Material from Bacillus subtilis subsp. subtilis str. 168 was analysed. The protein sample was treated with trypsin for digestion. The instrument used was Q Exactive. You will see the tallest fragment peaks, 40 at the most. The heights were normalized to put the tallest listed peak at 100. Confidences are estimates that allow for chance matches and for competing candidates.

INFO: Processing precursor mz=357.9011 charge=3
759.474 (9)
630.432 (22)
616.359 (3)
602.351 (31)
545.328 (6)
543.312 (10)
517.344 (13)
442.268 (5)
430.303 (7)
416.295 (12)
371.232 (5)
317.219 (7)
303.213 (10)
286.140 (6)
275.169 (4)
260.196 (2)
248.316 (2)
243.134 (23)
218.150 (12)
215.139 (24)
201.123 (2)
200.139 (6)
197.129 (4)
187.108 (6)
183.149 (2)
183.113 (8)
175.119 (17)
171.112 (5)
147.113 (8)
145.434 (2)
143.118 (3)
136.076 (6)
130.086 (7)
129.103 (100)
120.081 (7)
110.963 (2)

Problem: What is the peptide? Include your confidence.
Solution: AKLEITLKR (near certain)

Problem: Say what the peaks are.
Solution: y1+ = 175.119 | b2-NH3+ = 183.113 | b2+ = 200.139 | y2+ = 303.213 | y6-H2O++ = 371.232 | y3+ = 416.295 | b4+ = 442.268 | y4+ = 517.344 | y5+ = 630.432 | y6+ = 759.474